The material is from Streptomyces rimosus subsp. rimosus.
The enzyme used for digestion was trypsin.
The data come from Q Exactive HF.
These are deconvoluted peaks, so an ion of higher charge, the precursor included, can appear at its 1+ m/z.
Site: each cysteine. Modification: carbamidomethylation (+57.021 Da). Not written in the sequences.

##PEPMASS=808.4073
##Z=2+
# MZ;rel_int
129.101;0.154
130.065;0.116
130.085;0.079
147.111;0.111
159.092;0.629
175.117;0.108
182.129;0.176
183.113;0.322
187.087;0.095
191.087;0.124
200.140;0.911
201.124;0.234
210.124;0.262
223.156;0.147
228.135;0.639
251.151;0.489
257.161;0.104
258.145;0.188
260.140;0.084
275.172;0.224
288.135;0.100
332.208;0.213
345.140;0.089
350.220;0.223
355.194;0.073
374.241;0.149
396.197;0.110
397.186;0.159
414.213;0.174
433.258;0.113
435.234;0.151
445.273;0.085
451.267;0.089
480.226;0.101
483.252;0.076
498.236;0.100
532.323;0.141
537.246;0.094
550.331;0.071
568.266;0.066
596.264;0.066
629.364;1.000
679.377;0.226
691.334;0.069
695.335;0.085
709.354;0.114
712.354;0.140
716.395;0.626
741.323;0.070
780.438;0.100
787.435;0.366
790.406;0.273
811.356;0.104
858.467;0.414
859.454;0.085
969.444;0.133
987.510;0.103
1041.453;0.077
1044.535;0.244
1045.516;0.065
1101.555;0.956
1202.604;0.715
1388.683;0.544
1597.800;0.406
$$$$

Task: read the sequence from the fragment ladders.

The precursor's neutral mass is 1614.800 Da, given m/z 808.4073 and charge 2+.

We read the y series from the C-terminus, starting from water plus a proton (19.018):
y1 147.111: +128.093 = K
y2 275.172: +128.061 = Q
y3 374.241: +99.069 = V
y4 445.273: +71.032 = A
y6 629.364: +184.091 = perhaps P + S (order unknown)
y7 716.395: +87.031 = S
y8 787.435: +71.040 = A
y9 858.467: +71.032 = A
y10 987.510: +129.043 = E
y11 1044.535: +57.025 = G
y12 1101.555: +57.020 = G
y13 1202.604: +101.049 = T
y14 1388.683: +186.079 = W
Delta mass, final y ion to intact peptide (MH+): 227.12 = perhaps A + R, or L/I + N, or Q + V (order unknown)

b series, read from the N-terminus, starting from a proton (1.007):
b2 228.135: +227.128 = perhaps A + R, or L/I + N, or Q + V (order unknown)
b3 414.213: +186.078 = W

What the steps support is {227.128}WTGGEAAS{184.091}AVQK; they leave the rest open.

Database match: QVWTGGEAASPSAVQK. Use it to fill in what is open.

The gap of 227.128 is QV, calculated 227.127.
The gap of 184.091 is PS, calculated 184.085.
Its calculated mass is 1614.800 Da, and the precursor gives 1614.800.

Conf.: very strong, 99%
Fragment assignments: 629.364 y6; 1101.555 y12; 200.140 a2; 1202.604 y13; 228.135 b2; 159.092 imm. W; 716.395 y7; 1388.683 y14; 858.467 y9; 787.435 y8; 210.124 b2-H2O; 1044.535 y11; 275.172 y2; 258.145 y2-NH3; 414.213 b3; 397.186 b3-NH3; 129.101 y1-H2O; 374.241 y3; 969.444 b10-H2O; 147.111 y1; 257.161 y2-H2O; 987.510 y10; 288.135 internal WT; 498.236 b4-NH3; 345.140 internal TGGE; 445.273 y4; 260.140 internal WT-CO; 130.085 y1-NH3; 741.323 b7-NH3